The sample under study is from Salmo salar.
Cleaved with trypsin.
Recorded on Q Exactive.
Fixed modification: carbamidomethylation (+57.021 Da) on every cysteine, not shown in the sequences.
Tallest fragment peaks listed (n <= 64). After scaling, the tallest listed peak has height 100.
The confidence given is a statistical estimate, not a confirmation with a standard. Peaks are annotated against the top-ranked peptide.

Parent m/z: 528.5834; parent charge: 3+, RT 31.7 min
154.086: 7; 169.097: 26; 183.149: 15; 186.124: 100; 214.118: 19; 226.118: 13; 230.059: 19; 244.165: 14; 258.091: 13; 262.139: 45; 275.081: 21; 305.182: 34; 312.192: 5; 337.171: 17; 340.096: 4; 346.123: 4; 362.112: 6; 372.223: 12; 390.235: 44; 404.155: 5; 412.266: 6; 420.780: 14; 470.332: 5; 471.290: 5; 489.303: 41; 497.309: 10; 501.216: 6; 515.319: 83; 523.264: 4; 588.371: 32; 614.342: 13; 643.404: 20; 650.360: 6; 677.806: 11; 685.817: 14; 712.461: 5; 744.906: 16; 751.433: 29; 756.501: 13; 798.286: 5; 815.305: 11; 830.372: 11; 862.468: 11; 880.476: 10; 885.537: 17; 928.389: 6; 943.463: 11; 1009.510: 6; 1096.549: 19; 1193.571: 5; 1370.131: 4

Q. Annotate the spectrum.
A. {"y_2 +DK": 262.139, "y_3 +K": 390.235, "y_4 +V": 489.303, "y_5 +V": 588.371, "y_6 +Y": 751.433, "y_7 +E": 880.476, "y_8 +E": 1009.510, "y_9 +S": 1096.549, "y_11²⁺ +CN": 685.817, "b_2 +NV": 214.118, "y_3-H2O": 372.223, "y_4-H2O": 471.290, "y_7-H2O": 862.468, "y_10-NH3": 1193.571, "b_7-H2O": 815.305, "a_2": 186.124, "internal CN": 275.081, "internal SEE": 346.123, "internal CNS": 362.112}

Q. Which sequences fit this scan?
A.
* NVCNSEEYVVKDK | 99%